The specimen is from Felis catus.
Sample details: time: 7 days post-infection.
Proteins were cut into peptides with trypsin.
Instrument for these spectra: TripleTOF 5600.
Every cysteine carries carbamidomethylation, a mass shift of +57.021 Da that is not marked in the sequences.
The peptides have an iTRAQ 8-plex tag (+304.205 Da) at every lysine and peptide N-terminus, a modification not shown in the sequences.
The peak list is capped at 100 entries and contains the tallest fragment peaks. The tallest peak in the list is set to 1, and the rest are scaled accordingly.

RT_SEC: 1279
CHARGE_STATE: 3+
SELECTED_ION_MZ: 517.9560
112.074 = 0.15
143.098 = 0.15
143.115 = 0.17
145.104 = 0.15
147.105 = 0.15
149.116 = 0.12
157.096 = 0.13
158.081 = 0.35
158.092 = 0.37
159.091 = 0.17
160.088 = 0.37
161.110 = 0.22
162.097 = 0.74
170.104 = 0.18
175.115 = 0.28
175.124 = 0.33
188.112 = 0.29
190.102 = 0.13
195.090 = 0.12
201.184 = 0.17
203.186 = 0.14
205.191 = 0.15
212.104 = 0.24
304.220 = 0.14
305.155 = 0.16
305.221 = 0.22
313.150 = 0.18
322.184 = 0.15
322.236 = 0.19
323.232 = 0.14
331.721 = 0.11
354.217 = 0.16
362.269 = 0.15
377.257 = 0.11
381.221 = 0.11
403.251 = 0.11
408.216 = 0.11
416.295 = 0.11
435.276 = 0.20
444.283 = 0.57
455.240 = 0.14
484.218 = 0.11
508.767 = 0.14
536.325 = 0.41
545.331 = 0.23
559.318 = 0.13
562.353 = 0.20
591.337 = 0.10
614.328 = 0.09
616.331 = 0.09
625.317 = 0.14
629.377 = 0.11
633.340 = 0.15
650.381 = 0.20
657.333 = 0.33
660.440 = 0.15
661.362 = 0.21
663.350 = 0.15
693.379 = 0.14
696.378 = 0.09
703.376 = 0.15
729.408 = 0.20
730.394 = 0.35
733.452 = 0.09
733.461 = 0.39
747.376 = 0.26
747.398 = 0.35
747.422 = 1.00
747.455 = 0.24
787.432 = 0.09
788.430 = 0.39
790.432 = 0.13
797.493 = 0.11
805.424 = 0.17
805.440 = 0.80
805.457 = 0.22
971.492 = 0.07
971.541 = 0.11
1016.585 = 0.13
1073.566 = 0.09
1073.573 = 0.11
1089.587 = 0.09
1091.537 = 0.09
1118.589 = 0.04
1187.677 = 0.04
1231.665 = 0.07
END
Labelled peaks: 158.092 -> y1-NH3, 175.115 -> y1, 305.155 -> y2-NH3, 313.150 -> internal PNT, 322.184 -> y2, 435.276 -> y3, 508.767 -> b6++, 536.325 -> y4, 545.331 -> b2-NH3, 562.353 -> b2, 633.340 -> y5-NH3, 729.408 -> y6-H2O, 730.394 -> y6-NH3, 747.422 -> y6, 787.432 -> b4-H2O, 788.430 -> b4-NH3, 805.440 -> b4, 1091.537 -> y9
Possible peptides:
- RTQDPNTIFR (99%)
Modifications: only the fixed ones
Elemental formula: C60[13C]7H110N21[15N]O20
Calculated monoisotopic mass: 1550.8472 Da
Share of listed intensity explained: 31%
Protein match: RAS p21 protein activator 3 (RASA3, A0ABI7YIZ0)
Protein positions: 604-613
Protein's organism: Felis catus
Measured neutral mass: 1550.846 Da
Stretches of unproven order: Q3-D4, P5-N6